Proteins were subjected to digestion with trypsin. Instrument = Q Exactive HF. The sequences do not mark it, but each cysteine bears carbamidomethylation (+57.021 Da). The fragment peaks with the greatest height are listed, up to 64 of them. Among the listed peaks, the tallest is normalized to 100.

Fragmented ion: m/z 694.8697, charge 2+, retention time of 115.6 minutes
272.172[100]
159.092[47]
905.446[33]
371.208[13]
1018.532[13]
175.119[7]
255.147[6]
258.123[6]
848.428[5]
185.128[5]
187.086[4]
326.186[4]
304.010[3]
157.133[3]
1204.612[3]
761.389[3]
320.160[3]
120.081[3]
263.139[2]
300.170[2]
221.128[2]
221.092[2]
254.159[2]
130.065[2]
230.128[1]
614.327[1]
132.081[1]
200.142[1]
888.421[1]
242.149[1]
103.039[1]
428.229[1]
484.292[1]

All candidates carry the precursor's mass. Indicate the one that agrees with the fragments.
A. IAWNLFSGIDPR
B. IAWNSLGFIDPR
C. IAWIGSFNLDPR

IAWIGSFNLDPR, labeled C. Matches (b and y ions) = 6 for A, 6 for B and 11 for C.

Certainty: 99%
Peak assignments: 120.081: immonium F | 157.133: a2 | 159.092: immonium W | 175.119: y1 | 185.128: b2 | 230.128: int. AW-CO | 254.159: y2-H2O | 255.147: y2-NH3 | 258.123: int. AW | 272.172: y2 | 300.170: int. WI | 371.208: b3 | 428.229: int. AWIG | 484.292: b4 | 614.327: y5 | 761.389: y6 | 848.428: y7 | 888.421: y8-NH3 | 905.446: y8 | 1018.532: y9 | 1204.612: y10